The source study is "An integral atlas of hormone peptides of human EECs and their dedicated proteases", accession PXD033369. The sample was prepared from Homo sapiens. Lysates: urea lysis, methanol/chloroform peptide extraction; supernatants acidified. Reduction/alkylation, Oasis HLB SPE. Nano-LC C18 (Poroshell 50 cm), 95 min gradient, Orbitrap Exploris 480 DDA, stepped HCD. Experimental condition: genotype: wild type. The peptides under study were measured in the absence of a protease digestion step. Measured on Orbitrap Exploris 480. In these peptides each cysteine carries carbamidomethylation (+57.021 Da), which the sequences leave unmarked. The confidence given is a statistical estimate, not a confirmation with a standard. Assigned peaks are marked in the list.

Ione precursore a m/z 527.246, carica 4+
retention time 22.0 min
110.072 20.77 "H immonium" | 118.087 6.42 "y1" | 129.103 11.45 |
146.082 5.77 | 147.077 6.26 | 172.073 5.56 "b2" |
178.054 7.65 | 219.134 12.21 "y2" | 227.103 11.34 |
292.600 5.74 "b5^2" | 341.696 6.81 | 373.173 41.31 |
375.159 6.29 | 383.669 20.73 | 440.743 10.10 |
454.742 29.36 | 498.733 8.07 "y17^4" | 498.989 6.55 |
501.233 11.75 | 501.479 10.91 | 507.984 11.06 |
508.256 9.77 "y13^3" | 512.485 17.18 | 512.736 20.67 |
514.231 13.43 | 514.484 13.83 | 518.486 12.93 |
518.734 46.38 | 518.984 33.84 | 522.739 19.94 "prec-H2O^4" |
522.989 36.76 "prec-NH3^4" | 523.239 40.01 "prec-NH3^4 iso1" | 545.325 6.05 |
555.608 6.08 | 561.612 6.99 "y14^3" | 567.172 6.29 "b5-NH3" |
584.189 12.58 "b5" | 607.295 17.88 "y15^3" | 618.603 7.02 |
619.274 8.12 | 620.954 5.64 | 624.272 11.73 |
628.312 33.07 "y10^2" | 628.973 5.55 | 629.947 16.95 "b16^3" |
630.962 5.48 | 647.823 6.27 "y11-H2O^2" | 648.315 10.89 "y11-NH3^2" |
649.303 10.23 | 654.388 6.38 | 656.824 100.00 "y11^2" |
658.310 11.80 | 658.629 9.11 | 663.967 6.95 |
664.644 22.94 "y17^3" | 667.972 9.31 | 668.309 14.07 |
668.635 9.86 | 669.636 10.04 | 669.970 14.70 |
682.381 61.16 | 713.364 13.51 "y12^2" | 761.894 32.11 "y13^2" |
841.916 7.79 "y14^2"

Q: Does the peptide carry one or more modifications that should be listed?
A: No, none.

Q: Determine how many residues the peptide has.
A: Its length is 18 residues.

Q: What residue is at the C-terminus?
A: V (valine).

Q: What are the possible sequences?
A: NGDHCPLGPGRCCRLHTV
Estimated probability: 0.99